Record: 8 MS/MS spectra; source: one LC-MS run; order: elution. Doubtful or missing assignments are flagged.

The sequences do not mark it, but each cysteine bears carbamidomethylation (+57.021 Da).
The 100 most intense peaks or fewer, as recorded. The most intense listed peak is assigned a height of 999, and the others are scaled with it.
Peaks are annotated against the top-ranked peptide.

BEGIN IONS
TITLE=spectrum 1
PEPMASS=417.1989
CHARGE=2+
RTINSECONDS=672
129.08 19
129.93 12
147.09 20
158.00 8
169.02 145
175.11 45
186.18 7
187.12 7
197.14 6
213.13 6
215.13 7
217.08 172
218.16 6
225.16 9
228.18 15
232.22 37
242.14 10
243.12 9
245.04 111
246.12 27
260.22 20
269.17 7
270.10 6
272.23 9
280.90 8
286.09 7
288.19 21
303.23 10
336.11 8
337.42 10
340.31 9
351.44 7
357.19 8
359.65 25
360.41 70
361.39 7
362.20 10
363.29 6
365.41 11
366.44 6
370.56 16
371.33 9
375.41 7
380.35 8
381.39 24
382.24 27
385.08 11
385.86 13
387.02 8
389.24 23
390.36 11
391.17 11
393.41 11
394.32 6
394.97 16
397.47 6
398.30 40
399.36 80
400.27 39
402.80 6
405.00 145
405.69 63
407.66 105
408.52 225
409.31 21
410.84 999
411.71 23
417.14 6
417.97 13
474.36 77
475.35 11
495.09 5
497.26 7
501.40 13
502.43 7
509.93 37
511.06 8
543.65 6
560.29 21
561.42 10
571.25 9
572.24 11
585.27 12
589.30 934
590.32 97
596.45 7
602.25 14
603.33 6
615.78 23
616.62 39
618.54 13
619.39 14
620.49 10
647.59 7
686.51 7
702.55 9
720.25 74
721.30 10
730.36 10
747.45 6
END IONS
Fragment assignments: none made
Potential peptides: no reliable match
Neutral mass: 832.383 Da

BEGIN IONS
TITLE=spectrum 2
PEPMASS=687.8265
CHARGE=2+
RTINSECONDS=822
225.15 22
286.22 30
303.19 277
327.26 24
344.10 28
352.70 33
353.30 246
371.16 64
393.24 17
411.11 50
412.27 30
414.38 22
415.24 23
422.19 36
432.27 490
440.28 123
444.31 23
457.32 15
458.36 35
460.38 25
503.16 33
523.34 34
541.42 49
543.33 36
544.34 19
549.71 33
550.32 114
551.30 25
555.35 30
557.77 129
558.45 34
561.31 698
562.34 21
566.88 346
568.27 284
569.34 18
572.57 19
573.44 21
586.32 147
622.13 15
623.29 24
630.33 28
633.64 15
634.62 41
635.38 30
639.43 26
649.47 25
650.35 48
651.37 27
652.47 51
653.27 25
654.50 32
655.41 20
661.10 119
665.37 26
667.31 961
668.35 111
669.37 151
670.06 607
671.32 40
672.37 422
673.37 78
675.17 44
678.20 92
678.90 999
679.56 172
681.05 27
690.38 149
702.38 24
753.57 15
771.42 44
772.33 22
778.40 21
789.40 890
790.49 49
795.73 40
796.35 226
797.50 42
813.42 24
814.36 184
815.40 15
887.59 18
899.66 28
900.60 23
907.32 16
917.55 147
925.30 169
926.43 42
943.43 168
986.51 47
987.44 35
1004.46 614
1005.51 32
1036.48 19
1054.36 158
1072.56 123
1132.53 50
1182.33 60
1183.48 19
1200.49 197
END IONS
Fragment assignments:
303.19 y(2)
432.27 y(3)
561.31 y(4)
690.38 y(5)
789.40 y(6)
917.55 y(7)
1004.46 y(8)
1132.53 y(9)
566.88 y(9)^2+
623.29 y(10)^2+
371.16 b(3)
458.36 b(4)
586.32 b(5)
814.36 b(7)
943.43 b(8)
1072.56 b(9)
1200.49 b(10)
286.22 y(2)-NH3
415.24 y(3)-NH3
543.33 y(4)-H2O
771.42 y(6)-H2O
986.51 y(8)-H2O
557.77 y(9)-H2O^2+
225.15 b(2)-H2O
353.30 b(3)-H2O
440.28 b(4)-H2O
568.27 b(5)-H2O
667.31 b(6)-H2O
796.35 b(7)-H2O
678.90 prec-H2O^2+
562.34 y(4) 13C
790.49 y(6) 13C
815.40 b(7) 13C
1005.51 y(8) 13C
Potential peptides:
  ELQSQVEEEQR (prob. 99%)
Calculated mass: 1373.6423 Da; Share of listed intensity explained: 68%; Bond coverage: 10 of 10; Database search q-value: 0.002; Neutral mass: 1373.638 Da

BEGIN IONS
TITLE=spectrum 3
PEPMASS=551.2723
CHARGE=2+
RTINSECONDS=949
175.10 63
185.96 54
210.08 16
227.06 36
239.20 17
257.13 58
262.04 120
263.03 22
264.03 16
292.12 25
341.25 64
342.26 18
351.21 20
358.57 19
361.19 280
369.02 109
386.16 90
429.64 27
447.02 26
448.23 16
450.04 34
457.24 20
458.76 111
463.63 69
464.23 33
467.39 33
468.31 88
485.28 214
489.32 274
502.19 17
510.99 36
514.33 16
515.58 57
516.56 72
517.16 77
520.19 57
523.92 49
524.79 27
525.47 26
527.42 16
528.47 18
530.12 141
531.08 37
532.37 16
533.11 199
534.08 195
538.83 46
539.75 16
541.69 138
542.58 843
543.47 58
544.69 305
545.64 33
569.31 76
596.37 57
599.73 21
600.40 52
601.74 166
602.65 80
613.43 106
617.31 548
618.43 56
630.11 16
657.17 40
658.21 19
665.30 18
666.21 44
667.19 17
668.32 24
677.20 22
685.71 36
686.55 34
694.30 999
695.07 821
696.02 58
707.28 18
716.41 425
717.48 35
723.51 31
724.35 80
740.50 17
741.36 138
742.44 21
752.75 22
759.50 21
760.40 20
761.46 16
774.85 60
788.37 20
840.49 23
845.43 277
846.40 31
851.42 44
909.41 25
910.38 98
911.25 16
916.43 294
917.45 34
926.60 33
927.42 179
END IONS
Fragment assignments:
175.10 y(1)
361.19 y(2)
489.32 y(3)
617.31 y(4)
716.41 y(5)
845.43 y(6)
916.43 y(7)
458.76 y(7)^2+
257.13 b(3)
386.16 b(4)
485.28 b(5)
613.43 b(6)
741.36 b(7)
927.42 b(8)
468.31 b(5)-NH3
724.35 b(7)-NH3
909.41 b(8)-H2O
910.38 b(8)-NH3
542.58 prec-H2O^2+
618.43 y(4) 13C
717.48 y(5) 13C
742.44 b(7) 13C
846.40 y(6) 13C
911.25 b(8)-NH3 13C
917.45 y(7) 13C
Potential peptides:
  ANAEVQQWR (prob. 99%)
Calculated mass: 1100.5363 Da; Share of listed intensity explained: 45%; Bond coverage: 7 of 8; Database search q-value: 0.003; Neutral mass: 1100.530 Da

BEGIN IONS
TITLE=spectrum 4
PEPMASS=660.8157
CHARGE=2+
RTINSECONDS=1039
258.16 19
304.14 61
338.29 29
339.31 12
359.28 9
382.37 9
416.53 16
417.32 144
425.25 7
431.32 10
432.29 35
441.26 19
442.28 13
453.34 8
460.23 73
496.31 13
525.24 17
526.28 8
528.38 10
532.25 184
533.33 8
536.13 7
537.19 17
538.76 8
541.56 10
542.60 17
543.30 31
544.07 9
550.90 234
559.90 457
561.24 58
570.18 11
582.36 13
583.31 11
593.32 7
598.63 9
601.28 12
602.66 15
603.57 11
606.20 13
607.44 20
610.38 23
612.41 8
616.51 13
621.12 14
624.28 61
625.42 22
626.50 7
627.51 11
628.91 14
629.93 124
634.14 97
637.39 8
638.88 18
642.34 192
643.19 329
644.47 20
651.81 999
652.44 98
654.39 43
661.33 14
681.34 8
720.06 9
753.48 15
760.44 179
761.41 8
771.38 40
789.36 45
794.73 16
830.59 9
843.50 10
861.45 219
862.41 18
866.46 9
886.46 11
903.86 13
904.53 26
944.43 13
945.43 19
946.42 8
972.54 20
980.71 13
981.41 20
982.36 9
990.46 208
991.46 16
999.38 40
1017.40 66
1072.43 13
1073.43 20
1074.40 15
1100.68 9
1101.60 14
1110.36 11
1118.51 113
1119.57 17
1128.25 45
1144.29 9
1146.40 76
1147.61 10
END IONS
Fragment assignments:
304.14 y(2)
417.32 y(3)
532.25 y(4)
760.44 y(6)
861.45 y(7)
990.46 y(8)
1118.51 y(9)
559.90 y(9)^2+
610.38 y(10)^2+
460.23 b(4)
561.24 b(5)
789.36 b(7)
904.53 b(8)
1017.40 b(9)
1146.40 b(10)
550.90 y(9)-H2O^2+
543.30 b(5)-H2O
642.34 b(6)-H2O
643.19 b(6)-NH3
771.38 b(7)-H2O
999.38 b(9)-H2O
432.29 a(4)
651.81 prec-H2O^2+
533.33 y(4) 13C
761.41 y(6) 13C
862.41 y(7) 13C
991.46 y(8) 13C
1119.57 y(9) 13C
Potential peptides:
  TTQETVEDLER (prob. 99%)
Calculated mass: 1319.6205 Da; Share of listed intensity explained: 75%; Bond coverage: 9 of 10; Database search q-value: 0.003; Neutral mass: 1319.617 Da

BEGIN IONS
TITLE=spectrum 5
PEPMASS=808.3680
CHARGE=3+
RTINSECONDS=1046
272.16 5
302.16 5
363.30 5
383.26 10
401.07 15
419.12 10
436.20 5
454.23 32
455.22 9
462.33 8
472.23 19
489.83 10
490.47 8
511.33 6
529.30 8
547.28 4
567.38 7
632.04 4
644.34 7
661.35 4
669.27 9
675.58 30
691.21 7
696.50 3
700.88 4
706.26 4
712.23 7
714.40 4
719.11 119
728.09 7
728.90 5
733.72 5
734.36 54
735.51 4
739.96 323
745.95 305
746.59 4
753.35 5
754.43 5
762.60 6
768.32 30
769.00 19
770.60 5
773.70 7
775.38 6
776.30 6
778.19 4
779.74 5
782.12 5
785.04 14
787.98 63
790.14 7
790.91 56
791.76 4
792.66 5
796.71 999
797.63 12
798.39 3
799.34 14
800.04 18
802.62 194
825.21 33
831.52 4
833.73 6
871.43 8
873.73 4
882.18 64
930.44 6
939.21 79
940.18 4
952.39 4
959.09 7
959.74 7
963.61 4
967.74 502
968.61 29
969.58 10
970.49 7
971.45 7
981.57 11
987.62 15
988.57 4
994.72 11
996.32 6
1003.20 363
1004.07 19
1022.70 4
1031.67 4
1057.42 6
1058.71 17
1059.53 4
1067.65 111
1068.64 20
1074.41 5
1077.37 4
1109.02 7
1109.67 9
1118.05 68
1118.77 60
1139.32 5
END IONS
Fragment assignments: none made
Potential peptides: unknown
Neutral mass: 2422.082 Da

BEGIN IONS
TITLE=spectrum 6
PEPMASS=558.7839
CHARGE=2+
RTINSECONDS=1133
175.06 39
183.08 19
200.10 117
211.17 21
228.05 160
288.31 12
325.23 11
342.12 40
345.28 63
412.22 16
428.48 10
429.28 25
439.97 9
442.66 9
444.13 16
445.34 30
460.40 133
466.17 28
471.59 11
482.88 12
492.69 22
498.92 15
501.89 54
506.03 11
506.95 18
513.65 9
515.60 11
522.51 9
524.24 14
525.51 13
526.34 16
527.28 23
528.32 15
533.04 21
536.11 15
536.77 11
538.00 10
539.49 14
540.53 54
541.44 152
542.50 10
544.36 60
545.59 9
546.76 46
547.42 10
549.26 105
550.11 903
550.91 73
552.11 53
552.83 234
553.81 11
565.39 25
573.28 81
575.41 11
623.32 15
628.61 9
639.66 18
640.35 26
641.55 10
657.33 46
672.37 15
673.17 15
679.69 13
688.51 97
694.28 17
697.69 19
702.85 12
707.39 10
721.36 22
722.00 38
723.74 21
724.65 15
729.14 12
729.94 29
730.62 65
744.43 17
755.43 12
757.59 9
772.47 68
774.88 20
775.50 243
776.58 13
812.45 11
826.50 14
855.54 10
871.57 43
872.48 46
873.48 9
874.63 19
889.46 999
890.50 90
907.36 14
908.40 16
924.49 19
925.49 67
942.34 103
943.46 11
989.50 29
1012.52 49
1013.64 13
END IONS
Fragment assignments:
175.06 y(1)
345.28 y(3)
460.40 y(4)
573.28 y(5)
688.51 y(6)
775.50 y(7)
889.46 y(8)
445.34 y(8)^2+
501.89 y(9)^2+
228.05 b(2)
342.12 b(3)
429.28 b(4)
544.36 b(5)
657.33 b(6)
772.47 b(7)
942.34 b(9)
871.57 y(8)-H2O
872.48 y(8)-NH3
211.17 b(2)-NH3
527.28 b(5)-NH3
640.35 b(6)-NH3
925.49 b(9)-NH3
200.10 a(2)
550.11 prec-H2O^2+
641.55 b(6)-NH3 13C
776.58 y(7) 13C
873.48 y(8)-NH3 13C
890.50 y(8) 13C
943.46 b(9) 13C
Potential peptides:
  NLNSDIDGIR (prob. 99%)
Calculated mass: 1115.5571 Da; Share of listed intensity explained: 67%; Bond coverage: 8 of 9; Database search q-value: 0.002; Neutral mass: 1115.553 Da

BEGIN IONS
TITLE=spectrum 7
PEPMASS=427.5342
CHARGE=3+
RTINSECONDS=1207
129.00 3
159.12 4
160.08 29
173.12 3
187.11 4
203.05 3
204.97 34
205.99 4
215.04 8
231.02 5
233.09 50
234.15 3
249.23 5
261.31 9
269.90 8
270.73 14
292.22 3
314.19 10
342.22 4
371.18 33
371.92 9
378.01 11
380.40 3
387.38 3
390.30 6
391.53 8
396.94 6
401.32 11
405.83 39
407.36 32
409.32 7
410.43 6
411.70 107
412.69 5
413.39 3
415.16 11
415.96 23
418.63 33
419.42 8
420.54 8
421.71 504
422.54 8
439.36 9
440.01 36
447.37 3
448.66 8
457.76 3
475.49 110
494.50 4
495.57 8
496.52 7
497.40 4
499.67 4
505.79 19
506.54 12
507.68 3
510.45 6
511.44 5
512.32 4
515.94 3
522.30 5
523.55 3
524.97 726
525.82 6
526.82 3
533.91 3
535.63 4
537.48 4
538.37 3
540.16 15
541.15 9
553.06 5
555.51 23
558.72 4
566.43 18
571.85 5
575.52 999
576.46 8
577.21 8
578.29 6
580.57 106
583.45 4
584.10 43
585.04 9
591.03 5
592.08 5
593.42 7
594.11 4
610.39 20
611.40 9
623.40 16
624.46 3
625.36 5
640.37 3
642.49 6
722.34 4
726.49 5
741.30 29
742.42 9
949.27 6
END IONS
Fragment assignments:
610.39 y(5)
741.30 y(6)
371.18 y(6)^2+
440.01 y(7)^2+
475.49 y(8)^2+
524.97 y(9)^2+
575.52 y(10)^2+
233.09 b(2)
204.97 a(2)
421.71 prec-H2O^3+
611.40 y(5) 13C
742.42 y(6) 13C
Potential peptides:
  MTVAHMWYGGK (prob. 99%)
Calculated mass: 1279.5842 Da; Share of listed intensity explained: 73%; Bond coverage: 6 of 10; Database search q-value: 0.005; Neutral mass: 1279.581 Da

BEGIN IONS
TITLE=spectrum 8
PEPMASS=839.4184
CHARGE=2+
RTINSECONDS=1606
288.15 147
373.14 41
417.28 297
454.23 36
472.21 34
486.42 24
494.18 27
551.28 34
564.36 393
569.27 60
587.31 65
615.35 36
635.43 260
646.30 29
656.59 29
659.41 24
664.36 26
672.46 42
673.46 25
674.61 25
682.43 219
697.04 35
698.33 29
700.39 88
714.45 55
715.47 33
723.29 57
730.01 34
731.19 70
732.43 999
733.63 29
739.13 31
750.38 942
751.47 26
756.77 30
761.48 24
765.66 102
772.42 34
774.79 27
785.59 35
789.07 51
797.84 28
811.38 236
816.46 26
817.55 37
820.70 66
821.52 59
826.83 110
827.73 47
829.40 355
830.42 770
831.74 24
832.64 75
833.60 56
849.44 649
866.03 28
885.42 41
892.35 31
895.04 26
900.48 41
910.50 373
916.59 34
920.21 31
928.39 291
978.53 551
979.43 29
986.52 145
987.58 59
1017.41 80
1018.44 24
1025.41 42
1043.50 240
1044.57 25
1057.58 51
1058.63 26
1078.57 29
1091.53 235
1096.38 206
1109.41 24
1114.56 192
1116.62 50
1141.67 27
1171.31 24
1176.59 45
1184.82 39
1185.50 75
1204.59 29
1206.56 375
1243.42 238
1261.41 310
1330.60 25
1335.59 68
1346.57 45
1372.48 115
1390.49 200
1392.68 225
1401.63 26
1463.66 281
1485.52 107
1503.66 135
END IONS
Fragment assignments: none made
Potential peptides: no confident match
Neutral mass: 1676.822 Da

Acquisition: The sample material stems from Doryteuthis pealeii. The study asks which proteins underlie pigmentary and structural coloration in squid chromatophore organs. Chromatophores were hand-sorted by color (yellow, red, brown), and their proteins were separated by SDS-PAGE, digested in gel and identified by LC-MS/MS against a chromatophore transcriptome. Granule, pigment and de-pigmented granule samples were also analysed. The sample: extract: SDS-PAGE in-gel tryptic digest. The protease here was trypsin. Tandem mass spectra were obtained on LTQ Orbitrap by means of CID fragmentation. Fragments were measured at unit resolution, so match them within 0.5 m/z.